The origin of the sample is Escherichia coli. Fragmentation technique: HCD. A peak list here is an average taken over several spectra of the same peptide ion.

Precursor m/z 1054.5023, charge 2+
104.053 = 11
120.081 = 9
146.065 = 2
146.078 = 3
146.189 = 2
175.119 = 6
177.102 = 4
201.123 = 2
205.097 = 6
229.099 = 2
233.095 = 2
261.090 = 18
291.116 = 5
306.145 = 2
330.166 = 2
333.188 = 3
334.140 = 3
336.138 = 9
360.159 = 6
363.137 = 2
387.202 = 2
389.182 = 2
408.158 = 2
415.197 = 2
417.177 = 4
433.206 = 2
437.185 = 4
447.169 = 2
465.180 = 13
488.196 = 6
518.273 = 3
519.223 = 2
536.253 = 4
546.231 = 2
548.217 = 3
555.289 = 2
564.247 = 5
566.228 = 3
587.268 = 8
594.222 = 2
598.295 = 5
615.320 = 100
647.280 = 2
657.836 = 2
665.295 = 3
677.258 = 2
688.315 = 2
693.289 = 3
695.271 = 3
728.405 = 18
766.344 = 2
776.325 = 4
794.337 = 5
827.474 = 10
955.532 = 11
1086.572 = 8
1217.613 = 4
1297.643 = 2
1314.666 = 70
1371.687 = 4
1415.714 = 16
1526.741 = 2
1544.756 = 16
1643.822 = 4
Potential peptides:
  GFMEVETPMMQVIPGGASAR (0.99)
Calculated monoisotopic mass: 2106.9901 Da | Matched intensity: 88% | Cleavages seen: 15 of 19 | From protein: Lysine--tRNA ligase, heat inducible (lysU, P0A8N5) | Order taken from the database: G1-F2, G15-A17, S18-A19
Fragment ions:
615.320,y7
1314.666,y13
728.405,y8
261.090,internal-ME
1544.756,y15
1415.714,y14
465.180,b4
104.053,immonium M
955.532,y10
827.474,y9
336.138,b3
120.081,immonium F
587.268,internal-PMMQV
1086.572,y11
360.159,internal-MEV
205.097,b2
175.119,y1
488.196,internal-PMMQ
564.247,b5
598.295,y7-NH3
794.337,b7
437.185,a4
1643.822,y16
177.102,a2
536.253,a5
776.325,b7-H2O
1217.613,y12
665.295,a6
518.273,y6
693.289,b6
333.188,y3
229.099,internal-PM
1526.741,y15-H2O
657.836,y13++
408.158,internal-FME
447.169,b4-H2O
766.344,a7
387.202,y4-NH3
330.166,internal-VET
233.095,internal-ME-CO
1297.643,y13-NH3